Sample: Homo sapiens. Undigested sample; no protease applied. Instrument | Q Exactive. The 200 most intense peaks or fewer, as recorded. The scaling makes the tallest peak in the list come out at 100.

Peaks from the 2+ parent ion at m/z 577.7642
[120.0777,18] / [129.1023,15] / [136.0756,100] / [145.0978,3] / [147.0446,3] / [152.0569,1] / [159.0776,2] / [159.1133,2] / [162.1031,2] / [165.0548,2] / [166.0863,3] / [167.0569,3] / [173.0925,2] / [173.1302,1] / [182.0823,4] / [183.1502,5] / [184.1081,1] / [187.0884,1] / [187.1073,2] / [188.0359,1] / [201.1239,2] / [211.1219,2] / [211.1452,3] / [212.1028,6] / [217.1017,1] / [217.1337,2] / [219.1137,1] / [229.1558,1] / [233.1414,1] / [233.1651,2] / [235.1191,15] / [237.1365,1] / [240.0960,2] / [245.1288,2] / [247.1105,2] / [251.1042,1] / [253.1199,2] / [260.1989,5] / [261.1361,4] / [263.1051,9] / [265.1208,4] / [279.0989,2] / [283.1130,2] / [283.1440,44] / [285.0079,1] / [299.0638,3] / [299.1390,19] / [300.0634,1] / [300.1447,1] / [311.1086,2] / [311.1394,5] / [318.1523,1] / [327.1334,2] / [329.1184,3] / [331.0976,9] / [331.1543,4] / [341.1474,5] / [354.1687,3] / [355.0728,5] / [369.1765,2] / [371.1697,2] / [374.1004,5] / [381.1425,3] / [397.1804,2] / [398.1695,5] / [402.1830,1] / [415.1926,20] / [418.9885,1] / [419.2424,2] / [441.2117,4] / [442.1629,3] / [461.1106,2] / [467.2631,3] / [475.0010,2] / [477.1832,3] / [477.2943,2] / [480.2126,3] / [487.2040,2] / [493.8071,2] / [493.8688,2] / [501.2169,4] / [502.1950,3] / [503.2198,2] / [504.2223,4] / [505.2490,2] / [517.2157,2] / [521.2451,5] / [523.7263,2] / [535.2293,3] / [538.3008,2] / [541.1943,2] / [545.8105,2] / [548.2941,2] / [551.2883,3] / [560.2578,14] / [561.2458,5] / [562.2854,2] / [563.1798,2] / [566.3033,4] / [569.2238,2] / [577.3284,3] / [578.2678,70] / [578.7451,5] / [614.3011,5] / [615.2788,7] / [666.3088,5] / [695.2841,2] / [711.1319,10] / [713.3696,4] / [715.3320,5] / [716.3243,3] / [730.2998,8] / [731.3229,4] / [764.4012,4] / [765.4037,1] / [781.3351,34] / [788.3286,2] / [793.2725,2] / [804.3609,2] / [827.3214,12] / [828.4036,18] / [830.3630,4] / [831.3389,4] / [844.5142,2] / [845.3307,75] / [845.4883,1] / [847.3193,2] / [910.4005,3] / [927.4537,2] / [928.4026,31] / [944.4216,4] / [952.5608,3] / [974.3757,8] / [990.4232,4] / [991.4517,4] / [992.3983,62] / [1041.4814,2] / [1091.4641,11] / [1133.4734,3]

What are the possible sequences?
YYDVITHPM(+15.99), probability 99%

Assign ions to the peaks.
Imm-Y 136.0756
a2+ 299.1390
y7+ 828.4036
y2+ 263.1051
y5+ 614.3011
y8+ 991.4517
y7-CH4SO+ 764.4012
y6+ 713.3696
y4+ 501.2169
b3+ 442.1629
b2+ 327.1334
y7-CH4SO+ isotope 765.4037
a2+ isotope 300.1447